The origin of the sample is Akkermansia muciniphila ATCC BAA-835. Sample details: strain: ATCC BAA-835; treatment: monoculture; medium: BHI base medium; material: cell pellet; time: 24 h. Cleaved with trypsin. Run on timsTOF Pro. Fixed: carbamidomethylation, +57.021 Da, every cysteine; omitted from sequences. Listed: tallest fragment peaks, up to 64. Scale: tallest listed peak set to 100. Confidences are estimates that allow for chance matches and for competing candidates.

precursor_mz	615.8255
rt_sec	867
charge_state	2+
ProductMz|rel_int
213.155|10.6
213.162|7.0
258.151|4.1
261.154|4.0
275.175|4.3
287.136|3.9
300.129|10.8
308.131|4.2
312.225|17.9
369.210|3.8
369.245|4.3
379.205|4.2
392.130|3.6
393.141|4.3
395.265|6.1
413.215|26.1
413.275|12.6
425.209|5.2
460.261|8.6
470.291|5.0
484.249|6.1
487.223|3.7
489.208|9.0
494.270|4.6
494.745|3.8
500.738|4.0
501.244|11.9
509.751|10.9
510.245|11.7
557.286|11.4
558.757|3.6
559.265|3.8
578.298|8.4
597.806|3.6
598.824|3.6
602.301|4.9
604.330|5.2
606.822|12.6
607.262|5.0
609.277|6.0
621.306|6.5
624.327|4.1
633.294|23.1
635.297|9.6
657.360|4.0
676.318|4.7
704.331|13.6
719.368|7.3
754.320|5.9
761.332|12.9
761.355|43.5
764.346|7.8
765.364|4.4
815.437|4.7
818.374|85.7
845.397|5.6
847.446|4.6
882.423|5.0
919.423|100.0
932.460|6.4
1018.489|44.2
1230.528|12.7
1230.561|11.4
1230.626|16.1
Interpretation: VLVTGGAGYIGSH
P(correct): 0.99
Other candidates: none in contention
Mass error: -3.2 ppm
Bond coverage: 8 of 12
From protein: UDP-glucose 4-epimerase (Amuc_1125, B2UR66)
Residues: 3-15
Measured neutral mass: 1229.636 Da
Specificity: one end was not made by the enzyme
Order taken from the database: V1-L2, G8-Y9, G11-H13
Fragment annotation: [(213.162, "b_2"), (287.136, "TGGA internal"), (300.129, "y_3"), (312.225, "b_3"), (395.265, "b_4-H2O"), (413.215, "y_4"), (413.275, "b_4"), (470.291, "b_5"), (500.738, "y_11-H2O²⁺"), (509.751, "y_11²⁺"), (557.286, "y_12-H2O²⁺"), (606.822, "p-H2O²⁺"), (633.294, "y_6"), (704.331, "y_7"), (761.355, "y_8"), (818.374, "y_9"), (919.423, "y_10"), (1018.489, "y_11")]